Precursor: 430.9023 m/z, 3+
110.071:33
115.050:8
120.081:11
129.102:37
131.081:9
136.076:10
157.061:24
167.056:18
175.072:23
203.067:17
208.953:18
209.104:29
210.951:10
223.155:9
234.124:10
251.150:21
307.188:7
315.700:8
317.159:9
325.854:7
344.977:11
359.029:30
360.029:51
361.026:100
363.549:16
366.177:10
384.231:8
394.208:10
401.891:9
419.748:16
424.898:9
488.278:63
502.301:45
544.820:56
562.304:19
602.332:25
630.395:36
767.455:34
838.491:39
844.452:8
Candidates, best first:
#1 SDLHAHKLRVD (prob. 0.99)
Modified residues: none
Chemical formula: C55H91N19O17
Monoisotopic mass: 1289.6840 Da
Share of listed intensity explained: 57%
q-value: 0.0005
Peak annotations:
110.07  imm(H)
175.07  a2
203.07  b2
209.10  internal-HA
223.16  internal-LH-CO
251.15  internal-LH
307.19  y5-NH3++
315.70  y5++
325.85  y8+++
363.55  y9+++
366.18  internal-DLH
384.23  y6++
401.89  y10+++
419.75  y7++
424.90  precursor-H2O+++
488.28  y8++
502.30  y4
544.82  y9++
602.33  y10++
630.40  y5
767.46  y6
838.49  y7

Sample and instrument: Organism of origin: Homo sapiens. The sample: extract: HLA-I bound peptides (immunoprecipitation). Was there a digestion step? No, the peptides were measured without protease treatment. Data were collected with HCD fragmentation on Orbitrap Fusion Lumos.